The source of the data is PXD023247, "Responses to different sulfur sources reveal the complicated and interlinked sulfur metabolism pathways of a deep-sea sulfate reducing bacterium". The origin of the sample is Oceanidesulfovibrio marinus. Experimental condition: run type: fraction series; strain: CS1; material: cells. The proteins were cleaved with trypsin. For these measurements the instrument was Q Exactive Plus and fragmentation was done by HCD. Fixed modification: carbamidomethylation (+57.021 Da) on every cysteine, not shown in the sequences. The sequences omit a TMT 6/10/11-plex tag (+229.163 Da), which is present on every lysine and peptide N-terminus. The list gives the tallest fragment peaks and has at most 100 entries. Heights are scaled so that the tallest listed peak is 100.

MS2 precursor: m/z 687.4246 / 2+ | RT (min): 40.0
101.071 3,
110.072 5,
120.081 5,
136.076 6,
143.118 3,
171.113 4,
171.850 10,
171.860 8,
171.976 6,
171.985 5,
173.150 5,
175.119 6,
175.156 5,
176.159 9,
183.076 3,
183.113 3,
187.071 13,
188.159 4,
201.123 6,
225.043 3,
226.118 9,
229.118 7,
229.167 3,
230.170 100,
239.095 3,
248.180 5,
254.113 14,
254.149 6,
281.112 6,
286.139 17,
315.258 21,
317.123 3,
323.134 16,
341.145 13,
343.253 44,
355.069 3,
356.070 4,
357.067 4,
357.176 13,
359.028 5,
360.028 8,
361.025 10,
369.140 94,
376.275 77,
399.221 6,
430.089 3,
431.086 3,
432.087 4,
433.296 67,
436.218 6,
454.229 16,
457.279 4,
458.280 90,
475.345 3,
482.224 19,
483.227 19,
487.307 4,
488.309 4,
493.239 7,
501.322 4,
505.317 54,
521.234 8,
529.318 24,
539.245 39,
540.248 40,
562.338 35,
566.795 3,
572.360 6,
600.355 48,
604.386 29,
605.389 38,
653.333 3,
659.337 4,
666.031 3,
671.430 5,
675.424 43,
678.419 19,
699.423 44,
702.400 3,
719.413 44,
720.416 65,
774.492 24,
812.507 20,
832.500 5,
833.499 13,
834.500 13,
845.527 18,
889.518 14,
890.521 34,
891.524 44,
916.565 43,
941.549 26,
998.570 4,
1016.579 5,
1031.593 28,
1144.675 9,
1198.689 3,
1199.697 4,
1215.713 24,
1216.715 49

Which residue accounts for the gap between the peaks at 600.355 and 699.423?
The gap equals 99.068 and corresponds to valine (V), which has a residue mass of 99.068.

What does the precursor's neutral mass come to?
By the relation M = (m/z − 1.00728) × 2, M is 1372.835 Da.

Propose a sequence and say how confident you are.
LDAAVLEGK [99%]

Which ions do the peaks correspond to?
376.275 y1; 433.296 y2; 562.338 y3; 675.424 y4; 774.492 y5; 845.527 y6; 916.565 y7; 1031.593 y8; 343.253 b1; 458.280 b2; 529.318 b3; 600.355 b4; 699.423 b5; 812.507 b6; 941.549 b7; 998.570 b8; 315.258 a1; 501.322 a3; 572.360 a4; 671.430 a5; 678.419 parent-H2O++; 357.176 internal-DAAV; 399.221 internal-VLEG; 230.170 cleaved tag

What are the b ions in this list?
b1, b2, b3, b4, b5, b6, b7 and b8.